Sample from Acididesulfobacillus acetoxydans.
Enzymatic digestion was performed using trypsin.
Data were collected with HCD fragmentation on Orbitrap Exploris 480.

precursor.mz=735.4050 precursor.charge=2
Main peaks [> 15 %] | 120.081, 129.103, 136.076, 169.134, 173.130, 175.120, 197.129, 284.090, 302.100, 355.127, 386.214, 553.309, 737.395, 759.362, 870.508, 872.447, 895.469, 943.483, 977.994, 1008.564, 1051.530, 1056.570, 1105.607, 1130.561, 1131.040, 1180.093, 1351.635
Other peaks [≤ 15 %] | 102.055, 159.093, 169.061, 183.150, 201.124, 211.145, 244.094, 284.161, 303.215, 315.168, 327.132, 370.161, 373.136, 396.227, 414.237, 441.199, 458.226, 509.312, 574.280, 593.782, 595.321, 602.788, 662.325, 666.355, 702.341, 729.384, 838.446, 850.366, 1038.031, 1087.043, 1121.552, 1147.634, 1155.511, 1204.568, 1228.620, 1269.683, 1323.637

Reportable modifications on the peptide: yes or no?
None to report.

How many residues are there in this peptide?
15 amino acid residues.

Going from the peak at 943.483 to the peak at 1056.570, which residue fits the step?
Subtraction gives 113.087, which matches the residue mass of leucine or isoleucine (L/I) (113.084).

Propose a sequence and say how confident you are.
1. SLGGVLALGQGMPNR (very strong)

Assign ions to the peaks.
173.13 [a2]; 175.12 [y1]; 201.12 [b2]; 315.17 [b4]; 386.21 [y3]; 396.23 [b5-H2O]; 414.24 [b5]; 509.31 [b6-H2O]; 574.28 [y5]; 702.34 [y6]; 759.36 [y7]; 872.45 [y8]; 943.48 [y9]; 1056.57 [y10]; 1269.68 [y13]
Another precursor seems to contribute: EGDALPVSAFSGREDGTFPLGTAAYEKR, charge 4, m/z 736.12; its peaks: 302.10 [b3]; 303.22 [y2]; 373.14 [b4]; 595.32 [y4]; 737.40 [y6]; 838.45 [y7]; 895.47 [y8]; 1105.61 [y10]